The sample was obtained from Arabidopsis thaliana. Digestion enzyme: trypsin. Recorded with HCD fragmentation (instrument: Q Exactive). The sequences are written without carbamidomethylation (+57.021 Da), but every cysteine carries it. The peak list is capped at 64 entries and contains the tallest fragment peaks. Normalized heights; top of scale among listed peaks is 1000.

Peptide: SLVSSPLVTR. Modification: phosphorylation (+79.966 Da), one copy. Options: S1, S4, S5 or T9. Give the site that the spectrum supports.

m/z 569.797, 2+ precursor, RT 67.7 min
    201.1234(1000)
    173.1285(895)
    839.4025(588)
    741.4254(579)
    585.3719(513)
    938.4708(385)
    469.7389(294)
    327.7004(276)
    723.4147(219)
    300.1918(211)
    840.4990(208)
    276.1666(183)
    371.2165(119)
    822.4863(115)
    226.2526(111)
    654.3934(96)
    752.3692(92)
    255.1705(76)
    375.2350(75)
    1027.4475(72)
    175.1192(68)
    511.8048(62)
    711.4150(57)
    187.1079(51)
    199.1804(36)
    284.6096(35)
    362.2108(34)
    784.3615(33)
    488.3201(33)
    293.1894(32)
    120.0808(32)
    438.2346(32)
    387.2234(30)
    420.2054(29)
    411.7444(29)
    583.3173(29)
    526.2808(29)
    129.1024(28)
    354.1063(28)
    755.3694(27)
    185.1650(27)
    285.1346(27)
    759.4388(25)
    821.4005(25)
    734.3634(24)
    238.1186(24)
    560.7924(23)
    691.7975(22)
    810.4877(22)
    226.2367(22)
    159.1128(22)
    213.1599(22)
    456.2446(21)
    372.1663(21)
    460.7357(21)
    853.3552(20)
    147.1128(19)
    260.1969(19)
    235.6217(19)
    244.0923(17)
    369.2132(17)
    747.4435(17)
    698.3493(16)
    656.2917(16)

ion(s): b4 at 387.2234 and y6 at 752.3692 | fits: S5 | does not fit: S4. Agreement with b2 at 201.1234, y7 at 839.4025 and y8 at 938.4708 is found for S5 but not for S1. There is a fit between y2 at 276.1666, y3 at 375.2350 and y5 at 585.3719 and S5, and none between y2 at 276.1666, y3 at 375.2350 and y5 at 585.3719 and T9. The residue carrying it is S5: SLVSS[+79.9663]PLVTR.

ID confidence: 99%
Peak assignments: 201.1234 b2; 173.1285 a2; 839.4025 y7; 741.4254 y7-H3PO4; 585.3719 y5; 938.4708 y8; 469.7389 y8^2; 327.7004 y6-H3PO4^2; 300.1918 b3; 840.4990 y8-H3PO4; 276.1666 y2; 371.2165 y7-H3PO4^2; 654.3934 y6-H3PO4; 752.3692 y6; 375.2350 y3; 175.1192 y1; 187.1079 int VS; 488.3201 y4; 293.1894 y5^2; 387.2234 b4; 420.2054 y7^2; 526.2808 y9^2; 354.1063 int VSS[+79.9663]; 185.1650 int LV-CO; 734.3634 y6-H2O; 560.7924 parent-H2O^2; 159.1128 int VS-CO; 213.1599 int LV; 456.2446 b5-H3PO4; 460.7357 y8-H2O^2; 369.2132 b4-H2O